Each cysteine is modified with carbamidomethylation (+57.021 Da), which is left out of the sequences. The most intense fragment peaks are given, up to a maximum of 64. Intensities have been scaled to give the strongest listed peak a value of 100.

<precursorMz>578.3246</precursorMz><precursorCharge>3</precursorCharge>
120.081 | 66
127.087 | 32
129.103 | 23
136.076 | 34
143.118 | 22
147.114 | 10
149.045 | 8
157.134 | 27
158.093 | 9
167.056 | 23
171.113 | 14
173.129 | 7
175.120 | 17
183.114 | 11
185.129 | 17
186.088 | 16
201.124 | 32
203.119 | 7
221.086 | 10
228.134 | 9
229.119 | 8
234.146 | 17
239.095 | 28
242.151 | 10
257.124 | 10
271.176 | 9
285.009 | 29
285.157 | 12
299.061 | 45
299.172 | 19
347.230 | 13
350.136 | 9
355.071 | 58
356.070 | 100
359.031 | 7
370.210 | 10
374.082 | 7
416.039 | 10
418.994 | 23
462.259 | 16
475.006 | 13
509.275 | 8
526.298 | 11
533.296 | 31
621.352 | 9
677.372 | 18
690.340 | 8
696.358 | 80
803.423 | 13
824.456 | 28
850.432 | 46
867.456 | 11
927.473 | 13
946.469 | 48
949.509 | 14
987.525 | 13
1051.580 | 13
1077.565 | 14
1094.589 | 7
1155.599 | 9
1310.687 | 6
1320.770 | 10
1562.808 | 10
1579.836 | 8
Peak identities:
147.11,y1 +K
234.15,y2 +S
347.23,y3 +L
462.26,y4 +D
533.30,y5 +A
696.36,y6 +Y
867.46,y7 +K[+43.0058]
1094.59,y10 +GAV
185.13,b2 +LA
299.17,b3 +N
370.21,b4 +A
526.30,b6 +VG
129.10,y1-H2O
850.43,y7-NH3
949.51,y8-NH3
1077.57,y10-NH3
509.28,b6-NH3
157.13,a2
271.18,a3
228.13,AVG internal
242.15,IGA internal
257.12,ANA internal
285.16,NAV internal
350.14,YAD internal
136.08,immonium Y
Possible peptides:
1. LANAVGIGAVK[+43.0058]YADLSK - 90%
Formula: C77H129N21O24 | Mass error: +0.0 ppm | Intensity explained: 37% | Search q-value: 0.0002 | From protein: Arginine--tRNA ligase (argS, A0ABD0BUD5) | Protein's organism: Enterobacter cloacae | Residues whose order the peaks leave open: L1-A2, V5-G6, G8-V10

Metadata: The material is from Enterobacter cloacae. Sample details: strain: ATCC 23355; material: cell lysate; extract: streptavidin enrichment of click-labelled proteins. Proteolysis: trypsin. Instrument = Q Exactive Plus. Processing: isotope clusters collapsed and converted to charge 1; other peaks left as measured.